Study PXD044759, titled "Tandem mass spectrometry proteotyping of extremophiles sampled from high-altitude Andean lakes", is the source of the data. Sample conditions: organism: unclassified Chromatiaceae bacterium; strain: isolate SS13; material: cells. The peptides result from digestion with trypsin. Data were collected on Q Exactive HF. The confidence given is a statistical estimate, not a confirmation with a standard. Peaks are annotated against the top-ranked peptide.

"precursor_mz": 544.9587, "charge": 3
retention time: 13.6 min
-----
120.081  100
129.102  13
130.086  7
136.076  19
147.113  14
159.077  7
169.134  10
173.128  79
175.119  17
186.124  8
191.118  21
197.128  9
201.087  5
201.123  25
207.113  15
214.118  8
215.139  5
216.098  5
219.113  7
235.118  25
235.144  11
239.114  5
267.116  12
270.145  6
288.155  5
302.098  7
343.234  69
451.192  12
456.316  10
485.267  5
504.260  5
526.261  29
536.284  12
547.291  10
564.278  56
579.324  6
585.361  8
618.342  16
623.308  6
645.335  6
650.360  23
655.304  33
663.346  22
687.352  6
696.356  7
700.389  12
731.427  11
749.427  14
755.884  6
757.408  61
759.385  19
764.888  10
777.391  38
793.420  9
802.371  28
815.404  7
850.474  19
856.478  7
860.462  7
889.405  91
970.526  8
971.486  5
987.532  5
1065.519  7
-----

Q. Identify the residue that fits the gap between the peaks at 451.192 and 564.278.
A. Observed 113.086, residue mass 113.084, matched to leucine or isoleucine (L/I).

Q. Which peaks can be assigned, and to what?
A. 147.11 = y1, 343.23 = y3, 456.32 = y4, 585.36 = y5, 700.39 = y6, 757.41 = y7, 856.48 = y8, 970.53 = y9, 235.12 = b2, 451.19 = b4, 564.28 = b5, 663.35 = b6, 777.39 = b7, 129.10 = y1-H2O, 130.09 = y1-NH3, 645.34 = b6-H2O, 759.39 = b7-H2O, 536.28 = a5, 302.10 = internal GDE

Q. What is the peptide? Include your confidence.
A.
1) HPSEIVNVGDEIPVK | 99%

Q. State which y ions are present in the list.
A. y1, y3, y4, y5, y6, y7, y8 and y9.

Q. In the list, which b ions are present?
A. b2, b4, b5, b6 and b7.

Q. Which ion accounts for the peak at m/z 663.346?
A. The ion at m/z 663.346 is b6, corresponding to the first 6 residues (HPSEIV), charge 1+.